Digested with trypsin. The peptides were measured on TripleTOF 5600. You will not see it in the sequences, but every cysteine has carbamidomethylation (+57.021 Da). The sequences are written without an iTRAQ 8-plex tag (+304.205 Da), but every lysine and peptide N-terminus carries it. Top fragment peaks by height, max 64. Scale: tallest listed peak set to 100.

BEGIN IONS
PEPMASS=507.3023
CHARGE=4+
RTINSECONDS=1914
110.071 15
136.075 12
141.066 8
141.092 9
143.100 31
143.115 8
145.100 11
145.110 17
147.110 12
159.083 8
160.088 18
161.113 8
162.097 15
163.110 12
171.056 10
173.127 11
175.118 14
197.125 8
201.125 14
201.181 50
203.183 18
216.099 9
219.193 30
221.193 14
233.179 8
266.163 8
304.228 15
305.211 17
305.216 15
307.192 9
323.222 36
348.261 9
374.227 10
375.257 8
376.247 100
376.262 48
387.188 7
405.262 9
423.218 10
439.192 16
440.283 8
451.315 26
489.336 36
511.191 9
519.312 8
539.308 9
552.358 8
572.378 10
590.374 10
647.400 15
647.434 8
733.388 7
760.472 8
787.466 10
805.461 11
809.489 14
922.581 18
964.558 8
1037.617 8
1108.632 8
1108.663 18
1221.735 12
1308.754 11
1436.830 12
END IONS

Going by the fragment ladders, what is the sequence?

Precursor at m/z 507.3023 and 4+, hence neutral mass 2025.180 Da.

From the C-terminus, the y series, with water plus one proton (19.018) as its origin:
y1 175.118: +156.100 = R
y(n) 809.489: +634.371 = a gap (residues unknown)
y(n) 922.581: +113.092 = L/I
y(n) 1037.617: +115.036 = D
y(n) 1221.735: +184.118 = a gap that could be A + L/I
y(n) 1308.754: +87.019 = S
y(n) 1436.830: +128.076 = a gap that could be Q, or A + G
Last y ion to MH+: 589.36 = a gap that could be E + R, or V + W, after taking off the terminal +304.21

The b-ion series, read from the N-terminus, with a start of 1.007 (one proton):
b1 376.247: +375.240 = A with the terminal +304.21
b2 489.336: +113.089 = L/I
b3 590.374: +101.038 = T
b4 647.400: +57.026 = G
b6 805.461: +158.061 = a gap that could be A + S, or G + T

b 647.400 plus y 1308.754 differs from the neutral mass plus two protons by 71.04 = A

These steps get as far as ALTGAS[gap 184.118]DL[gap 634.371]R, leaving the gaps open. Each L may be isoleucine.

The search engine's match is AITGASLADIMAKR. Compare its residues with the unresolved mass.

The gap of 184.118 is LA, calculated 184.121.
The gap of 634.371 is MAK(+304.21), calculated 634.378.
Calculated mass 2025.187 Da; observed 2025.180 Da.

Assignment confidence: 99%
Interpreted peaks:
y_1 175.118
y_4 809.489
y_5 922.581
y_6 1037.617
y_6 2+ 519.312
y_7 1108.632
y_8 1221.735
y_9 1308.754
y_11 1436.830
b_1 376.247
b_2 489.336
b_3 590.374
b_4 647.400
b_6 805.461
b_3-H2O 572.378
b_6-H2O 787.466
a_1 348.261
internal SLAD 387.188
cleaved tag 305.211